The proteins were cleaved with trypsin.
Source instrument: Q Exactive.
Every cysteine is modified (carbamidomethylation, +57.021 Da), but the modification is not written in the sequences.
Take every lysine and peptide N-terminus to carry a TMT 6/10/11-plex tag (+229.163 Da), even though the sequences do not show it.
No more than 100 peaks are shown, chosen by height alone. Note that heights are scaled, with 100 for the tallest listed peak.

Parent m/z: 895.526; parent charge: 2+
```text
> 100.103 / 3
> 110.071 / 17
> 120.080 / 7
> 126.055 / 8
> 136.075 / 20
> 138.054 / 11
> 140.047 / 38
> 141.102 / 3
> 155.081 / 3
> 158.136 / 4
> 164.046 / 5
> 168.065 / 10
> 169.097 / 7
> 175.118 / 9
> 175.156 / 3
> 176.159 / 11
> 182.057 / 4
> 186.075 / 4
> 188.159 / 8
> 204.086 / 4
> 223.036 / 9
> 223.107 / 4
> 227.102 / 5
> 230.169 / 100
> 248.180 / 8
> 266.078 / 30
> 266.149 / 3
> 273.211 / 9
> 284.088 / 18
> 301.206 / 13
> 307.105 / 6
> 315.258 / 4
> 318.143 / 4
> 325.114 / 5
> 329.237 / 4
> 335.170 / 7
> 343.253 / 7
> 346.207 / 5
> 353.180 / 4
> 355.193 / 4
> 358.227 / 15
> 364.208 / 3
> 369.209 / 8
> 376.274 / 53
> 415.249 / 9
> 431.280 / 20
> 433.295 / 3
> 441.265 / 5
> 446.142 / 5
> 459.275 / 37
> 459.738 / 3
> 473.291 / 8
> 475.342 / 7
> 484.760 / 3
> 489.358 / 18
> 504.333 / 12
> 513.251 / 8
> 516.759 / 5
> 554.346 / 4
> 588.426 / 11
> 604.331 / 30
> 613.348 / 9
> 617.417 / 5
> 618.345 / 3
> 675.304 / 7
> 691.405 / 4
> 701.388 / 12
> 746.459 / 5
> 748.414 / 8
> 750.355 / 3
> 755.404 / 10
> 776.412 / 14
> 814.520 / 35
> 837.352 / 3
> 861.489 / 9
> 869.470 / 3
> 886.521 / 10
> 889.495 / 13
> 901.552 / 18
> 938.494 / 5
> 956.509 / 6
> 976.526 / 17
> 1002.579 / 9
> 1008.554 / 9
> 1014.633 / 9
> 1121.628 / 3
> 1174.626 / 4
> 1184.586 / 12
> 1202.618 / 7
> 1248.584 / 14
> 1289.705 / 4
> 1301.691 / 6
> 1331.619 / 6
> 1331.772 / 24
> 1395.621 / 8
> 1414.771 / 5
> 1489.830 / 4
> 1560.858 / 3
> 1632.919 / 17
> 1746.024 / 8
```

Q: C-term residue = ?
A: K, that is, lysine.

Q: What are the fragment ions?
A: 376.274 y1 +K, 489.358 y2 +L, 588.426 y3 +V, 814.520 y5 +PE, 901.552 y6 +S, 1014.633 y7 +L, 1331.772 y10 +PGY, 1489.830 y12 +GT, 301.206 b1 +A, 358.227 b2 +G, 459.275 b3 +T, 613.348 b5 +PG, 776.412 b6 +Y, 889.495 b7 +L, 976.526 b8 +S, 1202.618 b10 +PE, 1301.691 b11 +V, 1414.771 b12 +L, 441.265 b3-18, 273.211 a1, 431.280 a3, 748.414 a6, 1174.626 a10, 886.521 prec-18^2+, 318.143 int. PGY, 136.075 imm. Y, 230.169 intact tag

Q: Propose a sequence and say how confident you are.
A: {"AGTPGYLSPEVLK": "99%"}

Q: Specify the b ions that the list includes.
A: b1, b2, b3, b5, b6, b7, b8, b10, b11 and b12.

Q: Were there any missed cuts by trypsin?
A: The peptide contains none.

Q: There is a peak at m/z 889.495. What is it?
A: The ion b7 accounts for m/z 889.495: the first 7 residues (AGTPGYL), charge 1+.